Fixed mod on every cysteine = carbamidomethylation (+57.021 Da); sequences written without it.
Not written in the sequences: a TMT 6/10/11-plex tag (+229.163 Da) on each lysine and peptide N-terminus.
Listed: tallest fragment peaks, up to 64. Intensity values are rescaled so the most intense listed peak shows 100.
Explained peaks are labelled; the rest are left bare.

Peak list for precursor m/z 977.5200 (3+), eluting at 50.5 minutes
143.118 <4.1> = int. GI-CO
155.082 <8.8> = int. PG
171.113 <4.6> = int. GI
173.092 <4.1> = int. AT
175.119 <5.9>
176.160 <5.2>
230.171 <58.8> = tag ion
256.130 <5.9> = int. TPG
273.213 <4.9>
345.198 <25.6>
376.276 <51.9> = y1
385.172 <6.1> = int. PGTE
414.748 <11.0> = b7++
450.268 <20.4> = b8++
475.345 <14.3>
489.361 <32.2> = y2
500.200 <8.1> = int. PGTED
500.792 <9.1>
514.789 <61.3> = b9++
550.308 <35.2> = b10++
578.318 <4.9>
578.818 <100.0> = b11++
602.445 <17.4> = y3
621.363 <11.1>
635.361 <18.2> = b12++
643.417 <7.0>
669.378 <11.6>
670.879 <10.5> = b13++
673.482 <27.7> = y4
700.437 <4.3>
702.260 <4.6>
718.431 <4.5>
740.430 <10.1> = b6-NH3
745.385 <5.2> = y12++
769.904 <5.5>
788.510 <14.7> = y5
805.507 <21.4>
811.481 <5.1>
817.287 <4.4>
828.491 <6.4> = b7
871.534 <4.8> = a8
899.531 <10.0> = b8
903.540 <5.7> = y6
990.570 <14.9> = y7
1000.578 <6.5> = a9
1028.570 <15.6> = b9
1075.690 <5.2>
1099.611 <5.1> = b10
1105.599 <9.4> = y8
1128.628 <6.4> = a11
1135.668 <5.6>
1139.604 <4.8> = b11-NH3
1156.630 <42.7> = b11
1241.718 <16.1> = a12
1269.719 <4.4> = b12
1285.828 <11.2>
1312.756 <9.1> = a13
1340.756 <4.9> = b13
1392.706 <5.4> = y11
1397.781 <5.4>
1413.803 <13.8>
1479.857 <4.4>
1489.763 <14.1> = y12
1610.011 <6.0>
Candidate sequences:
1. RAAAASAAEAGIATPGTEDSDDALLK	99%
Modified residues: only the fixed ones | Formula: C118[13C]8H210N32[15N]2O45 | Mass error: -0.6 ppm | Matched intensity: 78% | Backbone bonds with an ion: 17 of 25 | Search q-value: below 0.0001 | Protein match: 26S proteasome non-ATPase regulatory subunit 4 (Psmd4, O35226) | Residues: 237-262 | Taxon: Mus musculus | Neutral mass: 2929.538 Da | Order not shown by the fragments: R1-A7, G16-E18

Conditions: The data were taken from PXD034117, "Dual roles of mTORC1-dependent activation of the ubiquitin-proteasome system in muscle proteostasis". Sample: Mus musculus. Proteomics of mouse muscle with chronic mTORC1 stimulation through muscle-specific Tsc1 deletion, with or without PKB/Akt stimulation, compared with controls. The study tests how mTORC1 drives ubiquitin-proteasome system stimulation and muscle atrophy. The sample: material: skeletal muscle. Protease for the digest: trypsin. The spectra were recorded on Q Exactive HF.